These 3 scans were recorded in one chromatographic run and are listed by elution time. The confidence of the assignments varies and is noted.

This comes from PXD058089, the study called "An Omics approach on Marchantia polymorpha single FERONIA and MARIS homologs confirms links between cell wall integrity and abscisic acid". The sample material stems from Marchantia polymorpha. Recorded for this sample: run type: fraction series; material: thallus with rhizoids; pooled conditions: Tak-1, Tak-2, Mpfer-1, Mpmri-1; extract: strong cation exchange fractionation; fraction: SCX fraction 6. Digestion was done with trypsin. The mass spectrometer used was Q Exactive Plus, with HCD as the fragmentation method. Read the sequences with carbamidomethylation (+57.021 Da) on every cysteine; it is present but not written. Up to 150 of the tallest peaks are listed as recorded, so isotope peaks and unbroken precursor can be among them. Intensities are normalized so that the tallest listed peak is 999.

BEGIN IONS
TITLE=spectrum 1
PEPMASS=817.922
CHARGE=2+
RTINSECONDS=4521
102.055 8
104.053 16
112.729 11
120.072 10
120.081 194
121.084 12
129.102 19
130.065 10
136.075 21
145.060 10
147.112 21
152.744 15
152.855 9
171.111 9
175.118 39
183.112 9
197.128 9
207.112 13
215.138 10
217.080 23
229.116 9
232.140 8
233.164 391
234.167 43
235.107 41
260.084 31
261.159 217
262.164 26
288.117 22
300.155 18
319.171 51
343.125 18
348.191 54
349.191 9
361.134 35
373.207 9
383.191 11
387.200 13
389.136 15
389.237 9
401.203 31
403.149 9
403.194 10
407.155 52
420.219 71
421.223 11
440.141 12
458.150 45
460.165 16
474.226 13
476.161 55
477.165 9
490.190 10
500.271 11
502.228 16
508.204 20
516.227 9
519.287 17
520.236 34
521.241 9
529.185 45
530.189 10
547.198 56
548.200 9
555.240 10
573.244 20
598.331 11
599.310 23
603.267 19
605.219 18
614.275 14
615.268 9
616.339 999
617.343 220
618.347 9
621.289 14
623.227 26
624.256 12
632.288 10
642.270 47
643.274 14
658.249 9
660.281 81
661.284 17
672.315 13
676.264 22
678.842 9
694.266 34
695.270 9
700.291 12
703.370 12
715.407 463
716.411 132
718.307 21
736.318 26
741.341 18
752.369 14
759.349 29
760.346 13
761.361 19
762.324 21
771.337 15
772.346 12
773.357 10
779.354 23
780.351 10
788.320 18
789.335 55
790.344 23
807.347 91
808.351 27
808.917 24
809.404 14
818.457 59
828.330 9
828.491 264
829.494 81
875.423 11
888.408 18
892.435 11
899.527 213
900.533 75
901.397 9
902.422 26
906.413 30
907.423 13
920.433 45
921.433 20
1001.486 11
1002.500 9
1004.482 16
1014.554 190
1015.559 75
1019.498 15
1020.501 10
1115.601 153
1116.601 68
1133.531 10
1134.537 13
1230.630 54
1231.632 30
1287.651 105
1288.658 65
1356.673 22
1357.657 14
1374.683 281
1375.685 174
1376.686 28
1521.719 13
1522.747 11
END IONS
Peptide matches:
* IFSGDTDAIVPVTGSR	99%
Matched intensity: 80%
Cleavages seen: 13 of 15
Fragment assignments: 120.081: imm(F), 121.084: imm(F) iso1, 145.060: SG internal, 175.118: y1+, 197.128: VP internal, 207.112: FS-CO internal, 217.080: DT internal, 233.164: a2+, 234.167: a2+ iso1, 235.107: FS internal, 261.159: b2+, 262.164: b2+ iso1, 288.117: TDA internal, 300.155: DAI internal, 319.171: y3+, 348.191: b3+, 349.191: b3+ iso1, 361.134: SGDT internal, 387.200: b4-H2O+, 401.203: TDAI internal, 403.194: y4-NH3+, 407.155: FSGD internal, 420.219: y4+, 421.223: y4+ iso1, 502.228: b5-H2O+, 519.287: y5+, 520.236: b5+, 521.241: b5+ iso1, 598.331: y6-H2O+, 599.310: y6-NH3+, 616.339: y6+, 617.343: y6+ iso1, 618.347: y6+ iso2, 621.289: b6+, 678.842: y14-H2O++, 715.407: y7+, 716.411: y7+ iso1, 718.307: b7-H2O+, 736.318: b7+, 752.369: y15-H2O++, 779.354: a8+, 780.351: a8+ iso1, 789.335: b8-H2O+, 790.344: b8-H2O+ iso1, 807.347: b8+, 808.351: b8+ iso1, 808.917: prec-H2O++, 809.404: prec-NH3++, 828.491: y8+, 829.494: y8+ iso1, 892.435: a9+, 899.527: y9+, 900.533: y9+ iso1, 902.422: b9-H2O+, 920.433: b9+, 921.433: b9+ iso1, 1001.486: b10-H2O+, 1014.554: y10+, 1015.559: y10+ iso1, 1019.498: b10+, 1020.501: b10+ iso1, 1115.601: y11+, 1116.601: y11+ iso1, 1230.630: y12+, 1231.632: y12+ iso1, 1287.651: y13+, 1288.658: y13+ iso1, 1356.673: y14-H2O+, 1357.657: y14-NH3+, 1374.683: y14+, 1375.685: y14+ iso1, 1376.686: y14+ iso2

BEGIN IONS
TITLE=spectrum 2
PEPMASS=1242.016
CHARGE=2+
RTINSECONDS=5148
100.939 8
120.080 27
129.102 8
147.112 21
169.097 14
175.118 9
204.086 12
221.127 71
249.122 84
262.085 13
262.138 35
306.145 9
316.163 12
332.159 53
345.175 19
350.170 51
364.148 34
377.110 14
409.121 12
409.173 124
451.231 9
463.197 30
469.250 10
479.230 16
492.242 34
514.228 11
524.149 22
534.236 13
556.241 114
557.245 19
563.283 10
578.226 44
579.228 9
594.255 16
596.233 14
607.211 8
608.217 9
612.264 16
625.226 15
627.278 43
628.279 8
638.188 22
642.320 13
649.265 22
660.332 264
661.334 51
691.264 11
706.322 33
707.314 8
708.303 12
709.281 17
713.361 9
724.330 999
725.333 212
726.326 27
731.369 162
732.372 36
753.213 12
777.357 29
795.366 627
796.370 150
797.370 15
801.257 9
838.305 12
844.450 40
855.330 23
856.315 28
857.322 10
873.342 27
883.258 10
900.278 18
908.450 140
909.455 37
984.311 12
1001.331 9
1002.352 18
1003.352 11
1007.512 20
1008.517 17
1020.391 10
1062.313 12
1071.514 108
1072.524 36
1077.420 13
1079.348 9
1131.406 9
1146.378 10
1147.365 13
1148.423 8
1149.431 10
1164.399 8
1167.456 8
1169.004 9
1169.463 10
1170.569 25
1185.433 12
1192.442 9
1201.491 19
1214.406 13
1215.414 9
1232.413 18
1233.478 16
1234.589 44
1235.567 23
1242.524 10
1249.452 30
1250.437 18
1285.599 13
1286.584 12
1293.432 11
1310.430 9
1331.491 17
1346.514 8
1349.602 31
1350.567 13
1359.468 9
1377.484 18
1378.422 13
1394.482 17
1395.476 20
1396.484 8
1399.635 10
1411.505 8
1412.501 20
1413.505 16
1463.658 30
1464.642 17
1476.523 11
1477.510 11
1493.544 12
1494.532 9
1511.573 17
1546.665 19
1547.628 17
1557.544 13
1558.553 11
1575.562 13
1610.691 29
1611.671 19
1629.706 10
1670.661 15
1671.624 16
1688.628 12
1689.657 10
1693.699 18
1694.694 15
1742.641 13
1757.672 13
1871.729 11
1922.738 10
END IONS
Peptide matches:
* TFTFDNMM[+31.9898]NDYYIAPAFM[+15.9949]DK	60%
* TFTFDNM[+31.9898]MNDYYIAPAFM[+15.9949]DK	30%
Positional isomers that this scan does not fully resolve.
Fragment assignments, taking the likeliest candidate: 120.080: imm(F), 129.102: y1-H2O+, 147.112: y1+, 169.097: AP internal, 221.127: a2+, 249.122: b2+, 262.138: y2+, 316.163: PAF internal, 332.159: b3-H2O+, 345.175: y3-CH4SO+, 350.170: b3+, 364.148: TFD internal, 409.121: NMM[+31.9898] internal, 409.173: y3+, 463.197: PAFM[+15.9949] internal, 479.230: b4-H2O+, 492.242: y4-CH4SO+, 524.149: DNMM[+31.9898] internal, 556.241: y4+, 557.245: y4+ iso1, 563.283: y5-CH4SO+, 578.226: PAFM[+15.9949]D internal, 579.228: PAFM[+15.9949]D internal iso1, 594.255: b5-H2O+, 612.264: b5+, 627.278: y5+, 628.279: y5+ iso1, 660.332: y6-CH4SO+, 661.334: y6-CH4SO+ iso1, 706.322: y6-H2O+, 708.303: b6-H2O+, 709.281: b6-NH3+, 724.330: y6+, 725.333: y6+ iso1, 731.369: y7-CH4SO+, 732.372: y7-CH4SO+ iso1, 777.357: y7-H2O+, 795.366: y7+, 796.370: y7+ iso1, 797.370: y7+ iso2, 844.450: y8-CH4SO+, 908.450: y8+, 909.455: y8+ iso1, 1007.512: y9-CH4SO+, 1008.517: y9-CH4SO+ iso1, 1071.514: y9+, 1072.524: y9+ iso1, 1232.413: b10-NH3+, 1234.589: y10+, 1249.452: b10+, 1285.599: y11-CH4SO+, 1349.602: y11+, 1394.482: b11-H2O+, 1395.476: b11-NH3+, 1396.484: b11-NH3+ iso1, 1412.501: b11+, 1413.505: b11+ iso1, 1463.658: y12+, 1557.544: b12-H2O+, 1558.553: b12-H2O+ iso1, 1575.562: b12+, 1670.661: b13-H2O+, 1671.624: b13-NH3+

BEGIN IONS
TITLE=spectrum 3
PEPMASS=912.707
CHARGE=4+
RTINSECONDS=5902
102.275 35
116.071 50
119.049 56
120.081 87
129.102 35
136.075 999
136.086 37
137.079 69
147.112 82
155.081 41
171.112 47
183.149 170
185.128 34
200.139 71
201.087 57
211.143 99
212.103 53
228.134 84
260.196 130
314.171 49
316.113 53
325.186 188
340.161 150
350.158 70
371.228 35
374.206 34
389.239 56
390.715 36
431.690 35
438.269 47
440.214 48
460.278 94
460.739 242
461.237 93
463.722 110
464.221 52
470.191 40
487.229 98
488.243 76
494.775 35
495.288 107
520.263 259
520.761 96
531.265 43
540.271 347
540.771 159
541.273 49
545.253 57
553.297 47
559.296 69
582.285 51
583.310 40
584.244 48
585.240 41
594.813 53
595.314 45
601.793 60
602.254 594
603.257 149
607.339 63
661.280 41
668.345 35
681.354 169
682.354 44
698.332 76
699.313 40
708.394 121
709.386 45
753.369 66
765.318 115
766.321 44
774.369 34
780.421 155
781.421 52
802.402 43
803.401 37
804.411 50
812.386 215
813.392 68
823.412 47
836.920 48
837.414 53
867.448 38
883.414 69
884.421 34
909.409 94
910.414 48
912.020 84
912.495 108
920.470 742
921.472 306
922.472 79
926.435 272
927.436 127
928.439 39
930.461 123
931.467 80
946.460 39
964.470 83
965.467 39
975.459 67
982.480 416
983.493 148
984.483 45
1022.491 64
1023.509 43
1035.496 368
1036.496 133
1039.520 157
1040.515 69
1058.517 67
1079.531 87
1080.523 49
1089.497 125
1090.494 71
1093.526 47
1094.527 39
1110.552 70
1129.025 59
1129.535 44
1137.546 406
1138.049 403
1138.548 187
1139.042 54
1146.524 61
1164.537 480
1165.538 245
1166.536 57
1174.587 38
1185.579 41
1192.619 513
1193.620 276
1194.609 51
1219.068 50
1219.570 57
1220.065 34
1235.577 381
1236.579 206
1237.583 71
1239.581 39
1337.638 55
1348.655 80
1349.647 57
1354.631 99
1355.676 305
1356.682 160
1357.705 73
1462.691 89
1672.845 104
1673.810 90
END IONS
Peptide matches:
* VSGGPLGEVSDPIYPGGQFDPLNLAEDPDTFAELK with an M+3 precursor	90%
Matched intensity: 50%
Cleavages seen: 16 of 34
Fragment assignments: 120.081: imm(F), 129.102: y1-H2O+, 136.075: imm(Y), 137.079: imm(Y) iso1, 147.112: y1+, 212.103: GGP internal, 260.196: y2+, 314.171: LAE internal, 316.113: AED internal, 325.186: PLN internal, 340.161: PGGQ internal, 371.228: y3-H2O+, 374.206: PIY internal, 389.239: y3+, 438.269: PLNL internal, 440.214: DPLN internal, 460.278: y4+, 460.739: y8++, 461.237: FAEL internal, 487.229: PGGQF internal, 583.310: PLGEVS internal, 602.254: PGGQFD internal, 603.257: PGGQFD internal iso1, 607.339: y5+, 661.280: PDTFAE internal, 708.394: y6+, 823.412: y7+, 836.920: y15++, 837.414: y15++ iso1, 920.470: y8+, 921.472: y8+ iso1, 922.472: y8+ iso2, 1035.496: y9+, 1036.496: y9+ iso1, 1129.025: y21-NH3++, 1129.535: y21-NH3++ iso1, 1137.546: y21++, 1138.049: y21++ iso1, 1138.548: y21++ iso2, 1139.042: y21++ iso3, 1146.524: y10-H2O+, 1164.537: y10+, 1165.538: y10+ iso1, 1166.536: y10+ iso2, 1219.068: y22++, 1219.570: y22++ iso1, 1220.065: y22++ iso2, 1235.577: y11+, 1236.579: y11+ iso1, 1237.583: y11+ iso2, 1348.655: y12+, 1349.647: y12+ iso1, 1462.691: y13+, 1672.845: y15+